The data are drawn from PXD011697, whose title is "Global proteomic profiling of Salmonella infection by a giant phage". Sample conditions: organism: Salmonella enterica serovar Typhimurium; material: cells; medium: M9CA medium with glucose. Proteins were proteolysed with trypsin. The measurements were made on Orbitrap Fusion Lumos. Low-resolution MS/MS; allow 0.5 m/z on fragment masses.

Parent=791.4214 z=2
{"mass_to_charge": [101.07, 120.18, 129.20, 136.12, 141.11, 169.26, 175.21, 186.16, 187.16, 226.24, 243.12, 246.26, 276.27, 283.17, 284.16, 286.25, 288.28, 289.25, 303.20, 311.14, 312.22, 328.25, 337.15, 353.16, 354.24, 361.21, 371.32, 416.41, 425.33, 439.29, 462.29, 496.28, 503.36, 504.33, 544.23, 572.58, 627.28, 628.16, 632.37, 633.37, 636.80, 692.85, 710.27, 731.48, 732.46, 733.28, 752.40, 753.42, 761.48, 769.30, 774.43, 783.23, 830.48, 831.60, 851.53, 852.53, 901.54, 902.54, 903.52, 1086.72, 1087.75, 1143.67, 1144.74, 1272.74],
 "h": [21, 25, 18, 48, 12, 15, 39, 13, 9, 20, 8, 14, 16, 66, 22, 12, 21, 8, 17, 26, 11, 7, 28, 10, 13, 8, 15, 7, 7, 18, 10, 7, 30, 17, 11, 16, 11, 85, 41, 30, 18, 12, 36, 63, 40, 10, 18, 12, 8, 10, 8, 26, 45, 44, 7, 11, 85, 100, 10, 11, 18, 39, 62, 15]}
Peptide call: YFQGK[Carbamidomethyl]AVVESIQR
Posterior probability: 90%
Runners-up: none
Modified residues: carbamidomethylation on K5; Theoretical neutral mass: 1580.8311 Da; Backbone bonds with an ion: 12 of 12; Neutral mass: 1580.828 Da; Order not shown by the fragments: none
Fragment ions: 120.18 is Imm-F; 175.21 is y1; 283.17 is a2; 286.25 is y2-NH3; 303.20 is y2; 311.14 is b2; 416.41 is y3; 439.29 is b3; 496.28 is b4; 503.36 is y4; 572.58 is y10++; 632.37 is y5; 710.27 is y12++; 731.48 is y6; 752.40 is b6; 830.48 is y7; 851.53 is b7; 901.54 is y8; 1086.72 is y9; 1143.67 is y10